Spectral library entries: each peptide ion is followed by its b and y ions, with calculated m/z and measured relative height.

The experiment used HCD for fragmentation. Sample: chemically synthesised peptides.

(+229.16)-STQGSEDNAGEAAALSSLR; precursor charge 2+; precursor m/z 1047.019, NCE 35
175.119 [41][y1+]  288.203 [8][y2+]  317.202 [37][b1+]  375.235 [8][y3+]  418.250 [30][b2+]  462.267 [16][y4+]  546.308 [34][b3+]  575.351 [14][y5+]  603.330 [18][b4+]  646.388 [13][y6+]
690.362 [15][b5+]  717.425 [13][y7+]  788.462 [44][y8+]  819.405 [20][b6+]  934.432 [63][b7+]  974.527 [24][y10+]  1045.564 [21][y11+]  1048.474 [24][b8+]  1119.512 [20][b9+]  1159.607 [100][y12+]
1176.533 [12][b10+]  1274.634 [23][y13+]  1305.576 [25][b11+]  1376.613 [14][b12+]  1403.676 [12][y14+]  1447.650 [14][b13+]  1490.708 [15][y15+]  1518.687 [13][b14+]  1547.730 [37][y16+]  1631.771 [6][b15+]
1675.788 [10][y17+]  1718.803 [2][b16+]  1776.836 [16][y18+]  1805.835 [1][b17+]  1918.919 [11][b18+]

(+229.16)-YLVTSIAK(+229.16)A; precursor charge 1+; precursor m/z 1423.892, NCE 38
393.234 [98][b1+]  447.313 [28][y2+]  506.318 [100][b2+]  518.350 [36][y3+]  605.386 [76][b3+]  631.434 [11][y4+]  706.434 [47][b4+]  718.466 [14][y5+]  793.466 [68][b5+]  819.514 [24][y6+]
906.550 [22][b6+]  918.582 [11][y7+]  977.587 [18][b7+]  1031.666 [12][y8+]

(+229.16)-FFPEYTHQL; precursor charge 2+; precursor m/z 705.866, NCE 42
132.102 [6][y1+]  260.160 [5][y2+]  377.239 [79][b1+]  397.219 [10][y3+]  498.267 [1][y4+]  524.307 [100][b2+]  576.290 [1][b7++]  621.360 [4][b3+]  750.402 [66][b4+]  913.466 [26][b5+]
1014.513 [14][b6+]

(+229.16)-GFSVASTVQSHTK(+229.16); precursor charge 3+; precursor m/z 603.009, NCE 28
307.695 [38][y3++]  351.211 [38][y4++]  376.276 [48][y1+]  415.240 [31][y5++]  464.774 [18][y6++]  477.323 [100][y2+]  515.298 [9][y7++]  521.292 [5][b3+]  558.814 [4][y8++]  594.333 [6][y9++]
614.382 [68][y3+]  620.361 [26][b4+]  665.851 [20][b11++]  687.383 [7][y11++]  691.398 [25][b5+]  701.414 [71][y4+]  716.375 [24][b12++]  778.430 [19][b6+]  829.473 [39][y5+]  879.477 [35][b7+]
928.541 [6][y6+]  978.546 [27][b8+]  1106.604 [18][b9+]  1193.636 [16][b10+]

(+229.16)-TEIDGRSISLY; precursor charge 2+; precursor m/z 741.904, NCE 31
182.081 [5][y1+]  295.165 [6][y2+]  331.218 [9][b1+]  451.251 [15][b6++]  460.260 [19][b2+]  494.767 [7][b7++]  495.281 [2][y4+]  551.309 [7][b8++]  573.345 [11][b3+]  594.825 [22][b9++]
651.367 [34][b10++]  688.371 [88][b4+]  738.414 [2][y6+]  745.393 [4][b5+]  795.436 [100][y7+]  910.463 [9][y8+]  1023.547 [12][y9+]  1101.610 [1][b8+]  1152.589 [12][y10+]  1188.642 [2][b9+]

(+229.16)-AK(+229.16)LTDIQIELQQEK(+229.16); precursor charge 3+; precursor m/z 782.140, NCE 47
301.207 [6][b1+]  329.736 [4][b2++]  376.276 [20][y1+]  386.278 [4][b3++]  436.802 [6][b4++]  494.316 [100][b5++]  505.318 [11][y2+]  550.858 [9][b6++]  614.887 [15][b7++]  633.377 [7][y3+]
658.465 [5][b2+]  761.435 [2][y4+]  771.549 [2][b3+]  872.597 [1][b4+]  874.520 [1][y5+]  987.624 [13][b5+]  1100.708 [2][b6+]  1228.767 [2][b7+]

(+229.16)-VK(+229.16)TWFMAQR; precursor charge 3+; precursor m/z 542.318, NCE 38
175.119 [71][y1+]  303.178 [4][y2+]  329.239 [15][b1+]  343.752 [16][b2++]  374.215 [10][y3+]  394.276 [22][b3++]  487.315 [57][b4++]  505.255 [14][y4+]  560.850 [100][b5++]  626.370 [68][b6++]
648.858 [38][y8++]  652.324 [25][y5+]  661.888 [39][b7++]  725.918 [23][b8++]  838.403 [9][y6+]  939.451 [12][y7+]  973.624 [2][b4+]  1120.692 [3][b5+]  1251.732 [2][b6+]  1296.708 [2][y8+]

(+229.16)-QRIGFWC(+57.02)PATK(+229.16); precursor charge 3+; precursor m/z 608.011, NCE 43
120.081 [35][immonium F]  257.669 [18][b2++]  314.211 [7][b3++]  323.210 [16][y4++]  342.721 [10][b4++]  358.229 [19][b1+]  376.276 [66][y1+]  416.256 [21][b5++]  477.323 [86][y2+]  509.295 [19][b6++]
514.330 [11][b2+]  548.361 [62][y3+]  589.311 [21][b7++]  627.414 [7][b3+]  637.837 [6][b8++]  645.413 [100][y4+]  673.355 [6][b9++]  684.435 [6][b4+]  723.879 [2][b10++]  732.903 [4][y10++]
805.444 [15][y5+]  831.504 [14][b5+]  991.523 [3][y6+]  1017.583 [6][b6+]  1177.614 [1][b7+]  1195.613 [2][y8+]  1308.697 [2][y9+]

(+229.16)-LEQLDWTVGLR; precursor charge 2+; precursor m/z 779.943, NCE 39
175.119 [51][y1+]  288.203 [4][y2+]  343.254 [33][b1+]  345.224 [11][y3+]  444.293 [22][y4+]  472.297 [34][b2+]  545.341 [5][y5+]  600.355 [25][b3+]  713.440 [14][b4+]  731.420 [100][y6+]
828.466 [75][b5+]  846.447 [11][y7+]  959.531 [6][y8+]  1014.546 [8][b6+]  1087.589 [12][y9+]  1115.593 [9][b7+]  1214.662 [3][b8+]  1216.632 [16][y10+]  1271.683 [4][b9+]  1384.767 [6][b10+]

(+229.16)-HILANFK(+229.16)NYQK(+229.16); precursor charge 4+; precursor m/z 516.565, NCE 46
184.118 [6][b1++]  240.660 [5][b2++]  297.202 [3][b3++]  332.721 [3][b4++]  367.229 [100][b1+]  376.276 [29][y1+]  480.313 [56][b2+]  504.334 [17][y2+]  569.853 [3][y5++]  593.397 [11][b3+]
664.434 [5][b4+]  667.398 [5][y3+]  700.409 [2][y7++]  778.477 [5][b5+]  781.441 [5][y4+]

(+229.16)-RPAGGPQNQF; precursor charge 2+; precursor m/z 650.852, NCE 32
166.086 [3][y1+]  294.145 [5][y2+]  334.706 [2][b5++]  383.232 [8][b6++]  386.271 [24][b1+]  408.188 [3][y3+]  447.261 [17][b7++]  504.283 [44][b8++]  568.312 [100][b9++]  611.383 [5][b4+]
633.299 [9][y5+]  668.404 [9][b5+]  690.321 [2][y6+]  747.342 [3][y7+]  818.379 [2][y8+]  893.515 [25][b7+]  915.432 [17][y9+]  1007.558 [25][b8+]  1135.617 [2][b9+]